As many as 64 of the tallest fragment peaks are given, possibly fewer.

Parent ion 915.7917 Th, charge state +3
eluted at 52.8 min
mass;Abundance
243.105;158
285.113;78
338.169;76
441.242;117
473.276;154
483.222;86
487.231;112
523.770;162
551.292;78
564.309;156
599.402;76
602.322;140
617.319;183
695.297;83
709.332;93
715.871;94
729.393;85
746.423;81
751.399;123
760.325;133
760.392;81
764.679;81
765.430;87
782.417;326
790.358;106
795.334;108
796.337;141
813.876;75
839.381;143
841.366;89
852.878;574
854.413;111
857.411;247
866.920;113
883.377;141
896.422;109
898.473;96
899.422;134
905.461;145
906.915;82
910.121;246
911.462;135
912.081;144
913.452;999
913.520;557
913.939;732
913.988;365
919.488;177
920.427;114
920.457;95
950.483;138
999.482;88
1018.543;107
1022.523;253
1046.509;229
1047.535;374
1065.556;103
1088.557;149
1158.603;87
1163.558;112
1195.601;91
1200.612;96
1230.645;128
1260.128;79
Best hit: NQLMESLKAEGEDVIEDVKPTGQSK
Probability: 90%
PTMs: none; Calculated mass: 2744.3538 Da; Share of listed intensity explained: 12%; Source protein: Coatomer subunit delta (At5g05010, Q93Y22); Position in protein: 251-275; Organism: Arabidopsis thaliana
Annotated peaks: 243.11 is b(2), 487.23 is b(4), 617.32 is y(6), 857.41 is y(16)-17(2+), 910.12 is parent-17(3+), 1065.56 is y(20)(2+), 1088.56 is y(10), 1195.60 is y(22)(2+)

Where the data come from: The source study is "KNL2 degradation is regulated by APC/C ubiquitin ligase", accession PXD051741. Organism: Arabidopsis thaliana. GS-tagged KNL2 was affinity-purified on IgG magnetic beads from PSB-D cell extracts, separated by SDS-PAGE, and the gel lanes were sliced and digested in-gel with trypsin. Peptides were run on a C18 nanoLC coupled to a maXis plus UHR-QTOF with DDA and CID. Recorded for this sample: extract: IgG bead affinity purification, in-gel tryptic digest. Enzyme: trypsin. Spectra from maXis.